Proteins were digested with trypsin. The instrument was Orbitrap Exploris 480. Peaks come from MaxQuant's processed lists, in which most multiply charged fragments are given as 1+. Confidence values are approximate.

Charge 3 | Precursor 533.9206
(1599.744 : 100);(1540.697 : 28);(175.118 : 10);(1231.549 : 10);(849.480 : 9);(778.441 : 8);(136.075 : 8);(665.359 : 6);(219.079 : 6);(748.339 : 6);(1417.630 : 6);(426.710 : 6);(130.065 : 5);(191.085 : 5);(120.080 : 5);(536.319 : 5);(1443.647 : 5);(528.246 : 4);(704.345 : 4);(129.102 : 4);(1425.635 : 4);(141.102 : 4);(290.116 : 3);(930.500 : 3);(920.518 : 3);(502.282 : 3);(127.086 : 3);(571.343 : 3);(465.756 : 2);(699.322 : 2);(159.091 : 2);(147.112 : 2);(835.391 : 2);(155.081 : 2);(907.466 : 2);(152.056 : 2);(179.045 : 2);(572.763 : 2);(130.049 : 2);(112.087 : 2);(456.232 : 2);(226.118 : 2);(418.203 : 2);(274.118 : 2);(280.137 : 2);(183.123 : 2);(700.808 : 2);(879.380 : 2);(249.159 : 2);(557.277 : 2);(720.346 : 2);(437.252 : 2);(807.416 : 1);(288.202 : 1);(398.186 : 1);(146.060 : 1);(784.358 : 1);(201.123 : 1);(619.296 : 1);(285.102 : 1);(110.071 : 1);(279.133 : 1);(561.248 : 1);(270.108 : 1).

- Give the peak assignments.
    112.087 R-NH3 immonium
  120.080 F immonium
  136.075 Y immonium
  159.091 W immonium
  175.118 y1
  183.123 b1
  418.203 y3
  426.710 y6^2
  456.232 b3
  528.246 precursor-NH3^3
  557.277 y4-NH3
  572.763 y8^2
  619.296 b4
  700.808 y10-NH3^2
  704.345 y5-NH3
  720.346 a5
  748.339 b5
  835.391 y6-NH3
  879.380 b6
  1231.549 y9
  1417.630 y10
  1425.635 b10
  1599.744 precursor

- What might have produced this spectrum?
    [Delta:H(2)C(2)]-RWSYEMFRNER [85%]
  something unlisted [15%]

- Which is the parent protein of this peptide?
  Acetyl-CoA carboxylase 1 (ACACA, Q13085), residues 139 to 149.

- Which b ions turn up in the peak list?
  b1, b3, b4, b5, b6 and b10.

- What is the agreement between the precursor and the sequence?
  By calculation the m/z is 533.9210, which means an error of -0.8 ppm.